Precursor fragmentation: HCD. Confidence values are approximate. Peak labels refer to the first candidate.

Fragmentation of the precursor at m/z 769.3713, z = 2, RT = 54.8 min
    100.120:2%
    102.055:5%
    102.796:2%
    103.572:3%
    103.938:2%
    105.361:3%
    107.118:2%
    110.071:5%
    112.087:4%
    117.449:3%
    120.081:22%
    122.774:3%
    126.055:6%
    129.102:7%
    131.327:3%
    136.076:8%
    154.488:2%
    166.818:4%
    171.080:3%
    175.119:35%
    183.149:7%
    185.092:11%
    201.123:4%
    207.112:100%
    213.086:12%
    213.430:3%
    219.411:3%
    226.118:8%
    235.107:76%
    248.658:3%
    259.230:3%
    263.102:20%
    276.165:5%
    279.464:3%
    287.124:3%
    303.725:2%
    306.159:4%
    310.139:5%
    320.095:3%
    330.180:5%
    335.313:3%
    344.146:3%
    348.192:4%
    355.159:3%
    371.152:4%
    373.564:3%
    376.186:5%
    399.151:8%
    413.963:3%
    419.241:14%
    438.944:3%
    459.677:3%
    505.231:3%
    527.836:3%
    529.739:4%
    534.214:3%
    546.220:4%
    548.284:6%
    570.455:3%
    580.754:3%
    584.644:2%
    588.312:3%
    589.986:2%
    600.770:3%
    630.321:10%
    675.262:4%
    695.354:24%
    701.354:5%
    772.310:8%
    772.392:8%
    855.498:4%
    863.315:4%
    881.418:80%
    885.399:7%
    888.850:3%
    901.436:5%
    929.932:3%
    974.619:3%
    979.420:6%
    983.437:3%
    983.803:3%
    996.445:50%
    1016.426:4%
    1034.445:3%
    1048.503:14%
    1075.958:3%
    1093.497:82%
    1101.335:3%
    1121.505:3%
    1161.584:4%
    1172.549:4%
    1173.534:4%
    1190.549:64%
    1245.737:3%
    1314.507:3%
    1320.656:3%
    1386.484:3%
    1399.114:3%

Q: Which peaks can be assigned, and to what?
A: 175.119: y1 +R, 306.159: y2 +M, 419.241: y3 +L, 548.284: y4 +E, 695.354: y5 +F, 881.418: y7 +GE, 996.445: y8 +D, 1093.497: y9 +P, 1190.549: y10 +P, 235.107: b2 +SF, 348.192: b3 +I, 979.420: y8-NH3, 1172.549: y10-H2O, 330.180: b3-H2O, 207.112: a2, 185.092: internal PD-CO, 213.086: internal PD, 310.139: internal PPD, 399.151: internal PDGE, 546.220: internal PDGEF, 675.262: internal PDGEFE, 102.055: imm. E, 112.087: imm. R-NH3, 120.081: imm. F

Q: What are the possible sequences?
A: SFIPPDGEFELMR
Match probability: 99%
Also possible: none

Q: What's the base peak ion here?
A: That's a2 at m/z 207.112, in other words the first 2 residues (SF), charge 1+, minus CO.

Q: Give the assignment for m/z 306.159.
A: The peak at m/z 306.159 is the ion y2, which here means the last 2 residues (MR), charge 1+.

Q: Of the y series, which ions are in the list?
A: y1, y2, y3, y4, y5, y7, y8, y9 and y10.

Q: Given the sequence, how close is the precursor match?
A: Theoretical m/z 769.3714; mass error -0.1 ppm.